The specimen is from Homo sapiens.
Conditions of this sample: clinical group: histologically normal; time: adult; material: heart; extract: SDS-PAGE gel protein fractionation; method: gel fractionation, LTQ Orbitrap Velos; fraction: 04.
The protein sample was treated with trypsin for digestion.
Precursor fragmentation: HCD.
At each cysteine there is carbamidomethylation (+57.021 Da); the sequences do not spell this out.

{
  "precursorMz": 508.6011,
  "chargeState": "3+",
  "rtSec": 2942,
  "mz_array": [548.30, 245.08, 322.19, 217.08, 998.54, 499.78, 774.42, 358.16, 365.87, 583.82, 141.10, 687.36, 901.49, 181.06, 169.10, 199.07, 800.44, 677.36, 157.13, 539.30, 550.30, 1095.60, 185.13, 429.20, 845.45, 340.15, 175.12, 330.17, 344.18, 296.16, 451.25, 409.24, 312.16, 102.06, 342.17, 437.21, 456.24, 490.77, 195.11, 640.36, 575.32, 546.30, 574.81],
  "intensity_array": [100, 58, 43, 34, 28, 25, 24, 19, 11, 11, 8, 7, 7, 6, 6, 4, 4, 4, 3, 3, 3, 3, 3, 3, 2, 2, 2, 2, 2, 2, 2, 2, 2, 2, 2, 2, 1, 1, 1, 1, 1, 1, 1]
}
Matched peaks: [(175.12, "y1 +R"), (322.19, "y2 +F"), (437.21, "y3 +D"), (550.30, "y4 +L"), (687.36, "y5 +H"), (344.18, "y5^2+"), (800.44, "y6 +L"), (901.49, "y7 +T"), (451.25, "y7^2+"), (998.54, "y8 +P"), (499.78, "y8^2+"), (1095.60, "y9 +P"), (548.30, "y9^2+"), (583.82, "y10^2+ +A"), (640.36, "y11^2+ +L"), (245.08, "b2 +DE"), (358.16, "b3 +L"), (429.20, "b4 +A"), (490.77, "y8-H2O^2+"), (539.30, "y9-H2O^2+"), (574.81, "y10-H2O^2+"), (340.15, "b3-H2O"), (217.08, "a2"), (330.17, "a3"), (141.10, "int AP-CO"), (157.13, "int LA-CO"), (169.10, "int AP"), (185.13, "int LA"), (195.11, "int PP"), (296.16, "int PPT"), (409.24, "int PPTL"), (546.30, "int PPTLH"), (677.36, "int PTLHLD"), (102.06, "E immonium"), (575.32, "y10-H2O^2+ 13C")]
Plausible peptides:
1) DELAPPTLHLDFR - almost certain
Modifications: none; Molecular formula: C69H106N18O21; Monoisotopic mass: 1522.7780 Da; Precursor mass error: +2.3 ppm; Backbone bonds with an ion: 11 of 12; Protein's organism: Homo sapiens; Order not fixed by the main ion series: D1-E2